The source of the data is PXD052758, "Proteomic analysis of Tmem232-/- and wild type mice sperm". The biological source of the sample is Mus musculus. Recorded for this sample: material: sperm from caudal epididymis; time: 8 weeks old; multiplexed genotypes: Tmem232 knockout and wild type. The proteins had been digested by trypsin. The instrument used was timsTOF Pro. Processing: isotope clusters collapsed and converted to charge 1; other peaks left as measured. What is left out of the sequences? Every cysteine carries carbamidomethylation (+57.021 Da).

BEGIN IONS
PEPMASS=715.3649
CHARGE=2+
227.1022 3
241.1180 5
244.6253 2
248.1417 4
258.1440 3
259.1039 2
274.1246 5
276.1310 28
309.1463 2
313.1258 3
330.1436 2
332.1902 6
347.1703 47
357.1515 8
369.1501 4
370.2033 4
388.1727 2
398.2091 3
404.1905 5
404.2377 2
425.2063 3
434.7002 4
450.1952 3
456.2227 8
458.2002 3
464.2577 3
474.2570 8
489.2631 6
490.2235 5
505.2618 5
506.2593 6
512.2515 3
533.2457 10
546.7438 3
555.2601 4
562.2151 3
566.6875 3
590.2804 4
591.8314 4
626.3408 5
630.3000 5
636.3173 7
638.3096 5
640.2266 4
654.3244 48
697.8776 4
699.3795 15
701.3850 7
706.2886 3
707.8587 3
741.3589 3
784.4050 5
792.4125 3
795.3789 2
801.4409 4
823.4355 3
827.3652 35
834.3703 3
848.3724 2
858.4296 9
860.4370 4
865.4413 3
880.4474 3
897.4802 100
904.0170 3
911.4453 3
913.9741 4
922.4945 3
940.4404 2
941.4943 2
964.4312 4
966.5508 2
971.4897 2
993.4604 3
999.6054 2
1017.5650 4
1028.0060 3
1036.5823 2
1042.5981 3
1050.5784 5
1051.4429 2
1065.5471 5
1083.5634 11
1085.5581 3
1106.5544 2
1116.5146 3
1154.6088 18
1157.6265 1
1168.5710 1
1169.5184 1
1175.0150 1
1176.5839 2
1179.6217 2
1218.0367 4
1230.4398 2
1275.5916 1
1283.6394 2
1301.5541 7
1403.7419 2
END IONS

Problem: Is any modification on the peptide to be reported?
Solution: No, there is none to report.

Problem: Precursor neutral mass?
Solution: The calculation (m/z − 1.00728) × 2 returns 1428.715 Da.

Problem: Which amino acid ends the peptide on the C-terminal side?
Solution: The residue is lysine (K).

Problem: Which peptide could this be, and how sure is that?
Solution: {"FQAWPTPQMVPK": 0.99}

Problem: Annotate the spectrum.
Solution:
y6: 699.38
y8: 897.48
y9: 1083.56
y10: 1154.61
b2: 276.13
b3: 347.17
b4: 533.25
b5: 630.30
b11: 1283.64
y8-NH3: 880.45
y9-H2O: 1065.55
b2-NH3: 259.10
b3-NH3: 330.14
b10-H2O: 1168.57
b10-NH3: 1169.52
a2: 248.14
internal-AWPT: 456.22
internal-PTPQM: 555.26
internal-PTPQMV: 654.32

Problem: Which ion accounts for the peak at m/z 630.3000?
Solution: mz=630.3000; ion=b5; description=the first 5 residues (FQAWP), charge 1+

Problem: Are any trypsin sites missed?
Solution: No missed cleavages.

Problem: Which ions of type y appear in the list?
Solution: y6, y8, y9 and y10.